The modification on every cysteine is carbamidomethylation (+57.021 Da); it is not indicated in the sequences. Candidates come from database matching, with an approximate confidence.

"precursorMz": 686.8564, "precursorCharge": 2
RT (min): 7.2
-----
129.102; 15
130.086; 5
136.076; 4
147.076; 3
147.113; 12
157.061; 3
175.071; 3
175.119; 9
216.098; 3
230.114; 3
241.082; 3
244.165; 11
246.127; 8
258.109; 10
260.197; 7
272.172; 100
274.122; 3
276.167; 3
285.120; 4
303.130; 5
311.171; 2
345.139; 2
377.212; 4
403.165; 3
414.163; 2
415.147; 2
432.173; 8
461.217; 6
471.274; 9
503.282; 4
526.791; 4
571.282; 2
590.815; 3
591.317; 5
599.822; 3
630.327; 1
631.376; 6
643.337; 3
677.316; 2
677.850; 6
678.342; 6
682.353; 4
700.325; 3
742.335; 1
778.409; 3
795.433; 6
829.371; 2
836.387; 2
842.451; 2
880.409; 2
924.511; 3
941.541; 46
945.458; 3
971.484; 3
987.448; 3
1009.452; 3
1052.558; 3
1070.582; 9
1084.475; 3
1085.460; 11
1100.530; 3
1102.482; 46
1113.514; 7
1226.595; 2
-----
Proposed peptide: SSQEPNVKNEIK (confident)
Calculated mass: 1371.6994 Da | Precursor error: -0.8 ppm | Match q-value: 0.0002 | Observed mass: 1371.698 Da | Residues whose order the peaks leave open: P5-V7, N9-E10
Peak identities:
y1-H2O 129.102
y1-NH3 130.086
a2 147.076
y1 147.113
b2-H2O 157.061
b2 175.071
y2 260.197
b3-H2O 285.120
b3 303.130
int(PNV) 311.171
int(SQE) 345.139
b4-H2O 414.163
b4-NH3 415.147
b4 432.173
y8²⁺ 471.274
y4 503.282
y9-H2O²⁺ 526.791
y10-H2O²⁺ 590.815
y10-NH3²⁺ 591.317
y10²⁺ 599.822
y5 631.376
y11²⁺ 643.337
prec-H2O²⁺ 677.850
prec-NH3²⁺ 678.342
int(PNVKNE) 682.353
b7 742.335
y8-NH3 924.511
y8 941.541
y9 1070.582
b10 1113.514
b11 1226.595
Further peaks fit a co-eluting peptide: CLEENNKVDPR/2 at m/z 687.33, with y1 175.119, y2 272.172, b2 274.122, b3 403.165, y7 842.451, y8 971.484, y9 1100.530, b9 1102.482

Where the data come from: Enzymatic digestion was performed using trypsin. Ions fragmented via HCD.